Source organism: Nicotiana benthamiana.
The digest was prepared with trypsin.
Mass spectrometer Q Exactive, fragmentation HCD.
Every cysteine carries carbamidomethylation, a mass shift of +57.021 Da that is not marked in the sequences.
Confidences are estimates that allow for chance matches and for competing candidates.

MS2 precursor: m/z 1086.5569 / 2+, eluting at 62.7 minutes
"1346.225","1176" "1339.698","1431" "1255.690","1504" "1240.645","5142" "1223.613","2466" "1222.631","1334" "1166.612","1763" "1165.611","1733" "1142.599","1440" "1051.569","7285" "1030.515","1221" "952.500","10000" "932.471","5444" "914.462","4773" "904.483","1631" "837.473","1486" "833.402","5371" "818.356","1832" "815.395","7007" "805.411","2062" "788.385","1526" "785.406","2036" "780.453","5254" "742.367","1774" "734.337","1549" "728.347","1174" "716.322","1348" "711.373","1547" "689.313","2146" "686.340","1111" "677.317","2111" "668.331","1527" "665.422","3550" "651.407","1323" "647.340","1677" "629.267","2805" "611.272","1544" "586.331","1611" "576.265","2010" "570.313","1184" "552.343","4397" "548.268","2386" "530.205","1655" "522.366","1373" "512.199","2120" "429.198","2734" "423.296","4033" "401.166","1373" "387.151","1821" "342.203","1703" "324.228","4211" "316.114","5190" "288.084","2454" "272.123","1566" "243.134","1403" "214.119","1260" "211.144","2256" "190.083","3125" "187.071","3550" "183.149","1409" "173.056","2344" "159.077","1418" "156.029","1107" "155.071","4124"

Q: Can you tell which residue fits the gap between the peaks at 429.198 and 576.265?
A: Subtraction gives 147.067, which matches the residue mass of phenylalanine (F) (147.068).

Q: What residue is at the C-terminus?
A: Glycine, symbol G.

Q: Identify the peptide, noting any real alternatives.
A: GEELFTGVVPILVELDGDVNG (confident, 99%)

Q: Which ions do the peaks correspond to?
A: 159.077 is a2, 173.056 is y2-NH3, 183.149 is internal PI-CO, 187.071 is b2, 190.083 is y2, 211.144 is internal PI, 214.119 is internal VN, 243.134 is internal EL, 272.123 is y3-NH3, 288.084 is internal DGD, 316.114 is b3, 324.228 is internal PIL, 342.203 is internal LVE, 387.151 is y4-NH3, 401.166 is internal LDGD, 423.296 is internal VPIL, 429.198 is b4, 548.268 is a5, 552.343 is internal PILVE, 576.265 is b5, 665.422 is internal PILVEL, 677.317 is b6, 689.313 is y7, 716.322 is b7-H2O, 734.337 is b7, 805.411 is a8, 815.395 is b8-H2O, 818.356 is y8, 833.402 is b8, 904.483 is a9, 914.462 is b9-H2O, 932.471 is b9, 1030.515 is y10, 1142.599 is b11, 1222.631 is y12-H2O, 1223.613 is y12-NH3, 1240.645 is y12, 1255.690 is b12, 1339.698 is y13

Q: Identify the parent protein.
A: Green fluorescent protein (GFP, P42212, Aequorea victoria), residues 4 to 24; number of other genes with the same peptide: 1.

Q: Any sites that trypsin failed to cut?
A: No.